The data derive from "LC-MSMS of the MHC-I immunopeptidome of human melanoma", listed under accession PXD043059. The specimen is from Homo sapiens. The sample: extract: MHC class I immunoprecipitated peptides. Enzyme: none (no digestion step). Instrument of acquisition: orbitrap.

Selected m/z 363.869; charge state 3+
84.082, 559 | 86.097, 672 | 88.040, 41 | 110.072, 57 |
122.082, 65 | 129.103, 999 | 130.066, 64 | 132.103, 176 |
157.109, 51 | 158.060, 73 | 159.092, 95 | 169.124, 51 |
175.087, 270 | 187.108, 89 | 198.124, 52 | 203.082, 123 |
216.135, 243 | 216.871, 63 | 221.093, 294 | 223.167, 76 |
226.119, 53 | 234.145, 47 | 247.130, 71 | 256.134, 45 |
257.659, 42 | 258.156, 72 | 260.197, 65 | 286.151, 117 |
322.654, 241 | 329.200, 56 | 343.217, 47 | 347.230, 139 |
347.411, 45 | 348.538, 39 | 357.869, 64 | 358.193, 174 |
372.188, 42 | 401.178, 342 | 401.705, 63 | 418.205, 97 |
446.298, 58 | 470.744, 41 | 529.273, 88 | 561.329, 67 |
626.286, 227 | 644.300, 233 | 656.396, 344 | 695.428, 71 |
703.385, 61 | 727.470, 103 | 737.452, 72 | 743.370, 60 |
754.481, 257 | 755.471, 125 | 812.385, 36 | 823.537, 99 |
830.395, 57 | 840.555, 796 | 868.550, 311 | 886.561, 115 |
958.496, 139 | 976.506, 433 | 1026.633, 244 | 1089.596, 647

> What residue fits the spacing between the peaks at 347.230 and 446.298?
It works out to 99.068, which fits valine (V) (residue mass 99.068).

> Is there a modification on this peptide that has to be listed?
No, none.

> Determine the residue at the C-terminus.
L/I, leucine or isoleucine.

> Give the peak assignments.
mz,ion
132.103,y1
260.197,y2
347.230,y3
446.298,y4
561.329,y5
286.151,b2
401.178,b3
529.273,b4
644.300,b5
322.654,b5(2+)
743.370,b6
372.188,b6(2+)
830.395,b7
958.496,b8
256.134,b4-H2O(2+)
626.286,b5-H2O
812.385,b7-H2O
470.744,b8-H2O(2+)
258.156,a2
357.869,precursor-H2O(3+)
358.193,precursor-NH3(3+)
1089.596,precursor
84.082,imm(K-NH3)
86.097,imm(L/I)
88.040,imm(D)

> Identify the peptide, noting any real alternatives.
REDKDVSKL
Match probability: 99%